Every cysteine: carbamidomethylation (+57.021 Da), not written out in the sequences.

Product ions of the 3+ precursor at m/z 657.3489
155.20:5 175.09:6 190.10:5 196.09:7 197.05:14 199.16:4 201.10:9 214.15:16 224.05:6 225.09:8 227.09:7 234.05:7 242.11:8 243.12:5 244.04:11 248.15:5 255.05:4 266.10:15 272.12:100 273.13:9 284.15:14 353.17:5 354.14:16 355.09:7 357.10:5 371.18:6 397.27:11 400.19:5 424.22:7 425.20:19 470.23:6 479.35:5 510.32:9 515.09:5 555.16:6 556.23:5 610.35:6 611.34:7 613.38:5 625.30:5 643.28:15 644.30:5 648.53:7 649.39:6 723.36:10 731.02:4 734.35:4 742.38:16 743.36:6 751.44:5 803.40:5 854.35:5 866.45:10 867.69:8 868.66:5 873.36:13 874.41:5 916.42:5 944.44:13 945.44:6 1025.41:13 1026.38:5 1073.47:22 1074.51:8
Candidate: K[+8.0142]VENEDMNK[+8.0142]DQILLEK[+8.0142] (very strong, 99%)
Calculated monoisotopic mass: 1969.0252 Da; Mass error: -0.2 ppm; Share of listed intensity explained: 18%; Backbone bonds with an ion: 10 of 15; Protein's organism: Homo sapiens
Fragment matches: 155.20 (y(1)); 199.16 (y(3)^2); 266.10 (y(2)-H2O); 284.15 (y(2)); 397.27 (y(3)); 479.35 (b(4)); 510.32 (y(4)); 610.35 (b(10)^2); 723.36 (b(6)); 731.02 (b(12)^2); 751.44 (y(6)); 803.40 (y(13)^2); 854.35 (b(7)); 866.45 (y(7))

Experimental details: Species: Homo sapiens. Data acquired on Orbitrap Fusion. Low-resolution MS/MS; allow 0.5 m/z on fragment masses.